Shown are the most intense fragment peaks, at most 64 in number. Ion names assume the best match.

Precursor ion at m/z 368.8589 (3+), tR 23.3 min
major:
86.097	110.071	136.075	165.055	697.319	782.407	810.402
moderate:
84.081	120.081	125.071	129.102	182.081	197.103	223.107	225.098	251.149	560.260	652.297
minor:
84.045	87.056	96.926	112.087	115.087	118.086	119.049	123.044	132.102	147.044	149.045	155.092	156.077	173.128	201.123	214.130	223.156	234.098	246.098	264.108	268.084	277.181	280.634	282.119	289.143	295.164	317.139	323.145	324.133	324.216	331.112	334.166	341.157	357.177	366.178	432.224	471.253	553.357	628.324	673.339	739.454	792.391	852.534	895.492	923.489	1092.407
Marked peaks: 182.081 = y(1)+; 295.164 = y(2)+; 432.224 = y(3)+; 214.130 = b(2)+; 317.139 = b(3)+; 560.260 = b(5)+; 280.634 = b(5)++; 673.339 = b(6)+; 810.402 = b(7)+; 923.489 = b(8)+; 197.103 = b(2)-NH3+; 792.391 = b(7)-H2O+; 289.143 = a(3)+; 782.407 = a(7)+; 895.492 = a(8)+; 223.156 = int. IH-CO; 251.149 = int. IH; 366.178 = int. DIH; 84.081 = imm K-NH3; 86.097 = imm L/I; 110.071 = imm H; 112.087 = imm R-NH3; 136.075 = imm Y
Top hit: GRCKDIHIY [near certain]
Mods: none
Elemental formula: C48H77N15O13S
Explained intensity: 65%
Source protein: E1A-binding protein p400 (EP400, Q96L91)
Position in protein: 2011-2019
Residues the ladder does not order: G1-R2, K4-D5

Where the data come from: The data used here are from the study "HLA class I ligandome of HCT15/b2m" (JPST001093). In terms of species, the sample is from Homo sapiens. The peptides went into the measurement without being digested by a protease. Spectrometer: Q Exactive.